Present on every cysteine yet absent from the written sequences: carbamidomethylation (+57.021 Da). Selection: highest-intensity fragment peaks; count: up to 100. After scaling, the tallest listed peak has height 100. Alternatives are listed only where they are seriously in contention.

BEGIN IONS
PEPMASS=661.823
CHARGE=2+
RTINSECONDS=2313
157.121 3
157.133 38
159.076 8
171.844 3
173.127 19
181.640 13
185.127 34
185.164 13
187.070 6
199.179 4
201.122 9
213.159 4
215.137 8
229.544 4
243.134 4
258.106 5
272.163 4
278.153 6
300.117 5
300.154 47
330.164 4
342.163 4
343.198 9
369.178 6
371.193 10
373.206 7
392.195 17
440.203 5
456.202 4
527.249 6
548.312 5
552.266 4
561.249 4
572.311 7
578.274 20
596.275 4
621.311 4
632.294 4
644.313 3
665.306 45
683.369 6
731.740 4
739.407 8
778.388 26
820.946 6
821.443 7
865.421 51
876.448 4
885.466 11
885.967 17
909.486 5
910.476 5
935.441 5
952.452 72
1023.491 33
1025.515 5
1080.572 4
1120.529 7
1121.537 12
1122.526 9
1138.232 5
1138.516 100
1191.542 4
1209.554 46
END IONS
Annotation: y2 +MK = 278.15 | y3 +N = 392.20 | y4 +W = 578.27 | y5 +S = 665.31 | y6 +L = 778.39 | y7 +S = 865.42 | y8 +S = 952.45 | y9 +A = 1023.49 | y10 +D = 1138.52 | y11 +A = 1209.55 | b2 +IA = 185.13 | b3 +D = 300.15 | b4 +A = 371.19 | y4-NH3 = 561.25 | y11-H2O = 1191.54 | y11-H2O++ = 596.28 | b6-H2O = 527.25 | a2 = 157.13 | a3 = 272.16 | a4 = 343.20 | AS internal = 159.08 | SL-CO internal = 173.13 | AD internal = 187.07 | SL internal = 201.12 | ADA internal = 258.11
Peptide: IADASSLSWNMK
How sure: 0.99
Modifications: none; Molecular formula: C57H91N15O19S; Intensity explained: 72%; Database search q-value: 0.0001; Residues whose order the peaks leave open: M11-K12

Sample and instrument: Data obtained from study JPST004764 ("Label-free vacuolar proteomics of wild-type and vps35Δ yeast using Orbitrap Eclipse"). Derived from Saccharomyces cerevisiae. Experimental condition: strain: BY4741; material: isolated vacuoles; genotype: vps35 deletion; time: stationary phase. The proteins were cleaved with trypsin. Peptides were fragmented with HCD and the spectra were recorded on Orbitrap Eclipse.